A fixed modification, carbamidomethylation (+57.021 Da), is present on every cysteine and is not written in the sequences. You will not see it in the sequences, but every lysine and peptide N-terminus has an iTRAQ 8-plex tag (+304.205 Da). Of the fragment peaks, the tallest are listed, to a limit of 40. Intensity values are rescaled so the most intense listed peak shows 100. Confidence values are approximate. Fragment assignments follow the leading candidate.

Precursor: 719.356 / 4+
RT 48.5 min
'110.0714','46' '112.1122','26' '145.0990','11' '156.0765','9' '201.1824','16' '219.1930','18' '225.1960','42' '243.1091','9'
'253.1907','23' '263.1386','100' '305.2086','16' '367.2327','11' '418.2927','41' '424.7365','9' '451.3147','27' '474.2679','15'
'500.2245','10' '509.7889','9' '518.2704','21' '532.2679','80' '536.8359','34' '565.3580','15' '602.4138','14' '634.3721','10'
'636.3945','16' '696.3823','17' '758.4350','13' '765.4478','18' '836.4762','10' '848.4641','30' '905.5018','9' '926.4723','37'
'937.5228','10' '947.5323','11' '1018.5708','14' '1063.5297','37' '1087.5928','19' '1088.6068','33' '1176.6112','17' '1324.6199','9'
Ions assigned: 1324.62 y12, 418.29 b1 +I, 758.44 b5, 905.50 b6 +F, 1018.57 b7 +I, 110.07 imm. H, 305.21 intact tag
Match: IPGGEFIMGTNEPVFEADGEHPAR, 60%
Precursor neutral mass: 2873.395 Da

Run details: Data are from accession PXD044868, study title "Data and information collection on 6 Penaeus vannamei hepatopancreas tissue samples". The origin of the sample is Penaeus vannamei. Enzyme used for proteolysis: trypsin. The instrument was Q Exactive HF.